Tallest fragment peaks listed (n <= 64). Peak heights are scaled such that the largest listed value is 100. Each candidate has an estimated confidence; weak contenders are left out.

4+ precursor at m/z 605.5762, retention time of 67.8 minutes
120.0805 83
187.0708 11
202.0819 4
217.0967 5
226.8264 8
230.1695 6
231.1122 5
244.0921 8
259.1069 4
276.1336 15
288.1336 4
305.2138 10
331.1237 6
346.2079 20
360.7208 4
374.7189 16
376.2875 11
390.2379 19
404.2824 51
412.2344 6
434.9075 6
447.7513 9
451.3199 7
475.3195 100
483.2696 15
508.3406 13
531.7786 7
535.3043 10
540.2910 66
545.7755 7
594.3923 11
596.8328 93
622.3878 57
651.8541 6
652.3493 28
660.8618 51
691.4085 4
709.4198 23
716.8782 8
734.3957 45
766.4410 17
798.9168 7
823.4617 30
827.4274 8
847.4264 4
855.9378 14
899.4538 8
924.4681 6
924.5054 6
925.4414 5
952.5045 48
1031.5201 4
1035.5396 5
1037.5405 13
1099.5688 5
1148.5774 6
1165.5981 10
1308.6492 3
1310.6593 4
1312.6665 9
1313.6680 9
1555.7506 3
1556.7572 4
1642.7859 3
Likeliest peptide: (tmtpro)-VAFSGGEFQLNADRDGK(tmtpro)
ID confidence: high, 99%
Cleavages seen: 15 of 16 | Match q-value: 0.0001 | Residues whose order the peaks leave open: R14-D15
Explained peaks:
imm(F)	120.0805
internal GE	187.0708
internal SGG	202.0819
internal GGE	244.0921
internal FQ	276.1336
cleaved tag	305.2138
internal SGGE	331.1237
a1	376.2875
y4(2+)	390.2379
b1	404.2824
y5(2+)	447.7513
y1	451.3199
b2	475.3195
y6(2+)	483.2696
y2	508.3406
y7-NH3(2+)	531.7786
y7(2+)	540.2910
a3	594.3923
y8(2+)	596.8328
b3	622.3878
y9-H2O(2+)	651.8541
y9-NH3(2+)	652.3493
y9(2+)	660.8618
b4-H2O	691.4085
b4	709.4198
y10(2+)	734.3957
b5	766.4410
y11(2+)	798.9168
b6	823.4617
y12(2+)	827.4274
y13-NH3(2+)	847.4264
y13(2+)	855.9378
y14(2+)	899.4538
a7	924.5054
b7	952.5045
b8	1099.5688

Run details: Digestion protease: trypsin. Note that the instrument was Orbitrap Fusion Lumos.